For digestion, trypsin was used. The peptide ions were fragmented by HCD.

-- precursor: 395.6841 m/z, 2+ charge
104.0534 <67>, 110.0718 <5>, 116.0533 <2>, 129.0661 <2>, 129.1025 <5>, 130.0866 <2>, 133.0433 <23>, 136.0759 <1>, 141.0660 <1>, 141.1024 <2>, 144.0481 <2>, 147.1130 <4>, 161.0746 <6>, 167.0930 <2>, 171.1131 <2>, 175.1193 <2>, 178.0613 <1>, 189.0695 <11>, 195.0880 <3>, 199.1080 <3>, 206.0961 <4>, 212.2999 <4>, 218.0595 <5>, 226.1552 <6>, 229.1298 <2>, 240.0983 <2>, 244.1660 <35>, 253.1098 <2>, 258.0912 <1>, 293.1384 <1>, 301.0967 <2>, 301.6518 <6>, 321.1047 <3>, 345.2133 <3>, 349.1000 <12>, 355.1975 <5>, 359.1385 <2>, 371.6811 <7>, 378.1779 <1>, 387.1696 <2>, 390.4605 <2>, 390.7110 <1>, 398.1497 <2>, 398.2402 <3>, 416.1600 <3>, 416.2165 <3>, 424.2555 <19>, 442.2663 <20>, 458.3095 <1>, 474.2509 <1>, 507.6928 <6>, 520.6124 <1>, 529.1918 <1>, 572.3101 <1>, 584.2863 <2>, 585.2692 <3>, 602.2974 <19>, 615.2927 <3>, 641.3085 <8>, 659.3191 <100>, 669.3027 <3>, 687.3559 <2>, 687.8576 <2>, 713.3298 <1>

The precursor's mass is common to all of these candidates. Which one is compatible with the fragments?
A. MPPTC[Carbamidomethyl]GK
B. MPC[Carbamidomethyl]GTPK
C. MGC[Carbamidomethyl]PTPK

C; MGC[Carbamidomethyl]PTPK.

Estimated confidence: near certain, 99%
What each peak is: 147.11 = y1 +K; 244.17 = y2 +P; 345.21 = y3 +T; 442.27 = y4 +P; 602.30 = y5 +C[Carbamidomethyl]; 301.65 = y5^2+; 659.32 = y6 +G; 189.07 = b2 +MG; 349.10 = b3 +C[Carbamidomethyl]; 129.10 = y1-H2O; 130.09 = y1-NH3; 226.16 = y2-H2O; 424.26 = y4-H2O; 584.29 = y5-H2O; 585.27 = y5-NH3; 293.14 = y5-NH3^2+; 641.31 = y6-H2O; 529.19 = b5-H2O; 161.07 = a2; 321.10 = a3; 387.17 = parent-NH3^2+; 171.11 = internal PT-CO; 199.11 = internal PT; 218.06 = internal GC[Carbamidomethyl]; 258.09 = internal C[Carbamidomethyl]P; 359.14 = internal C[Carbamidomethyl]PT; 416.16 = internal GC[Carbamidomethyl]PT; 104.05 = imm(M); 133.04 = imm(C(cam))